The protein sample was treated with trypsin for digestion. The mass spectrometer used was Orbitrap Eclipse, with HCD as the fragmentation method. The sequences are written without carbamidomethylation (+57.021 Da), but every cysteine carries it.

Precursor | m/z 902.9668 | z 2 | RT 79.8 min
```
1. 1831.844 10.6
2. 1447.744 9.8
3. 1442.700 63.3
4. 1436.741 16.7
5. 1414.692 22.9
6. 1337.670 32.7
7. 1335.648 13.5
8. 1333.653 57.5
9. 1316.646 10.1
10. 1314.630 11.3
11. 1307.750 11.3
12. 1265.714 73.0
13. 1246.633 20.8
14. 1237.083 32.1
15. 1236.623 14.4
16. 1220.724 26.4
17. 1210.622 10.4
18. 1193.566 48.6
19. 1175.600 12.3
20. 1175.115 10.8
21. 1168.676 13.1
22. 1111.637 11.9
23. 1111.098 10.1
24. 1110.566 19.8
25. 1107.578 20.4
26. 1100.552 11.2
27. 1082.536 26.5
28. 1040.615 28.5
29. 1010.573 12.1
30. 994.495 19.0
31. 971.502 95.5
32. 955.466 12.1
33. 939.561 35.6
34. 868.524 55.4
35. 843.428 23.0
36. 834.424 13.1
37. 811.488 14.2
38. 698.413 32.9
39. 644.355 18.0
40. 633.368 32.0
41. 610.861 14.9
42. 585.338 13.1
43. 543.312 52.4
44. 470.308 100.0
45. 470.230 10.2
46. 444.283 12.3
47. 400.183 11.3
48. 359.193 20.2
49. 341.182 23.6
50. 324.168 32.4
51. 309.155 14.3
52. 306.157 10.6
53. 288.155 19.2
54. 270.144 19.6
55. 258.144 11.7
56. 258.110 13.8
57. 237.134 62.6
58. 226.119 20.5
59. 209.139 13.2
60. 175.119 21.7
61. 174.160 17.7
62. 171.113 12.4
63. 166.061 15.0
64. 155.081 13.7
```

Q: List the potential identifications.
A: VASTISFQPTETPGLEK [99%]

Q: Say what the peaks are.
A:
b2	171.113
b3	258.144
b4-H2O	341.182
b4	359.193
y5	543.312
y6	644.355
b8	834.424
y9	971.502
y10-NH3	1082.536
y11	1246.633
y12-NH3	1316.646
y12	1333.653